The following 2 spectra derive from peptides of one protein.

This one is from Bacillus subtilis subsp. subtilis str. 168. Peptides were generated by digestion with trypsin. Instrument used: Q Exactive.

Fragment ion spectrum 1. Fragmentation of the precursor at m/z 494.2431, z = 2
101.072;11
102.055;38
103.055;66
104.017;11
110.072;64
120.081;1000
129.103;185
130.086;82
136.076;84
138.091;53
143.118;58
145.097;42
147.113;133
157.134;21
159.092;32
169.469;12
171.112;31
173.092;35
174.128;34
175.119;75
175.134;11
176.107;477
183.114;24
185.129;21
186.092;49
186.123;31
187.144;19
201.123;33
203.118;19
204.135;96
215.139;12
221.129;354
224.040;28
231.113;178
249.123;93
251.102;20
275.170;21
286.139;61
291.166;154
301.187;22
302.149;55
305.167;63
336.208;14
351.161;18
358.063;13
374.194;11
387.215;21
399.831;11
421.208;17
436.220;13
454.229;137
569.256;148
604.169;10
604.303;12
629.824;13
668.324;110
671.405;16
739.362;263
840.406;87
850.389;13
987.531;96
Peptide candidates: {"FTAVDYSGK": "99%"}
Interpreted peaks: 147.113 [y1 +K]; 204.135 [y2 +G]; 291.166 [y3 +S]; 454.229 [y4 +Y]; 569.256 [y5 +D]; 668.324 [y6 +V]; 739.362 [y7 +A]; 840.406 [y8 +T]; 249.123 [b2 +FT]; 129.103 [y1-H2O]; 130.086 [y1-NH3]; 186.123 [y2-H2O]; 436.220 [y4-H2O]; 231.113 [b2-H2O]; 302.149 [b3-H2O]; 221.129 [a2]; 143.118 [internal AV-CO]; 145.097 [internal TA-CO]; 171.112 [internal AV]; 173.092 [internal TA]; 251.102 [internal YS]; 286.139 [internal AVD]; 120.081 [imm(F)]; 136.076 [imm(Y)]

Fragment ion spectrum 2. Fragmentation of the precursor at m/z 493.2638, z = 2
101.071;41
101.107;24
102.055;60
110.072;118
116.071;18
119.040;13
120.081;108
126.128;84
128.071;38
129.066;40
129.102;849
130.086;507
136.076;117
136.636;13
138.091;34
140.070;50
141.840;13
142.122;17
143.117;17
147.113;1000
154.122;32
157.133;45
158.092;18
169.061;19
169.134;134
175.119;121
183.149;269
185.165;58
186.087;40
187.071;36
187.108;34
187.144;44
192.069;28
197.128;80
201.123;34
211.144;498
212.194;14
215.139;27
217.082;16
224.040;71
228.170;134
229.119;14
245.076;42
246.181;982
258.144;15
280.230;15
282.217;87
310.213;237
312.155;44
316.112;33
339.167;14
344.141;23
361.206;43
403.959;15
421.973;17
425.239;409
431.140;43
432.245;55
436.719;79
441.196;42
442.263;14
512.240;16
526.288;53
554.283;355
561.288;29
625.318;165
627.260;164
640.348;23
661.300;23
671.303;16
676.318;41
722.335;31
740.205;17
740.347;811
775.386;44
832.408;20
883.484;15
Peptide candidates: {"N(+0.98)EVLPADVK": "95%"}
Interpreted peaks: 147.113 [y1 +K]; 246.181 [y2 +V]; 361.206 [y3 +D]; 432.245 [y4 +A]; 245.076 [b2 +N(+0.98)E]; 554.283 [b5 +VLP]; 625.318 [b6 +A]; 740.347 [b7 +D]; 129.102 [y1-H2O]; 130.086 [y1-NH3]; 228.170 [y2-H2O]; 722.335 [b7-H2O]; 217.082 [a2]; 526.288 [a5]; 183.149 [internal LP-CO]; 187.071 [internal AD]; 201.123 [internal EV-CO]; 211.144 [internal LP]; 229.119 [internal EV]; 310.213 [internal VLP]; 101.107 [imm(K)]; 102.055 [imm(E)]

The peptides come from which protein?
Transketolase (tkt, P45694).

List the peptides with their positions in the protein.
FTAVDYSGK (395-403), NEVLPADVK (600-608).

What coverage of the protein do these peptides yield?
A total of 18 of 667 residues (3%).